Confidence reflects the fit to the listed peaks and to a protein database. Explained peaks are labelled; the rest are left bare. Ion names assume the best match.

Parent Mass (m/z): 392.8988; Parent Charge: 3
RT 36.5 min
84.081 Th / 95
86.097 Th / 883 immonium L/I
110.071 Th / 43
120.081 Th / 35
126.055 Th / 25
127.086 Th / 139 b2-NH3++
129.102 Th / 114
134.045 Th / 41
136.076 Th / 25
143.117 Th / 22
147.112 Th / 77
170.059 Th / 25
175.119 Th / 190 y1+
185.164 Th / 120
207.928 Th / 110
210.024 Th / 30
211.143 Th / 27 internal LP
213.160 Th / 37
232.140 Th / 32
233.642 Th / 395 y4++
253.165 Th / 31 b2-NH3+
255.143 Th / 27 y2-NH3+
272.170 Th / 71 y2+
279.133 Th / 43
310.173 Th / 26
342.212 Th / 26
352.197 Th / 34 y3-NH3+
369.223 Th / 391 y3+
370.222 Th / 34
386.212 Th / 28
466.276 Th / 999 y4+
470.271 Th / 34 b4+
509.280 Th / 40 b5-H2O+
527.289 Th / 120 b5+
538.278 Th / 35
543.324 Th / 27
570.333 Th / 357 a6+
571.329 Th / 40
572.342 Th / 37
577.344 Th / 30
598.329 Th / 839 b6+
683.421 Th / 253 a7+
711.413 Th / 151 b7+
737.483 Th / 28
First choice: LRAEGALPPPR [confident, 99%]
Modified residues: none | Molecular formula: C52H89N17O14 | Calculated monoisotopic mass: 1175.6775 Da | Precursor mass error: -2.5 ppm | Share of listed intensity explained: 81% | Bond coverage: 7 of 10 | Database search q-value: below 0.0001 | Stretches of unproven order: L1-E4

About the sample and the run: The sample comes from Amycolatopsis mediterranei S699. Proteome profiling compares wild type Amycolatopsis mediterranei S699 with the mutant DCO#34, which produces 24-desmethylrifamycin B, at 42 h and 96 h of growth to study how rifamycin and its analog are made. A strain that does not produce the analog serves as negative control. Recorded for this sample: material: cells. Protease for the digest: trypsin. Spectra from Q Exactive.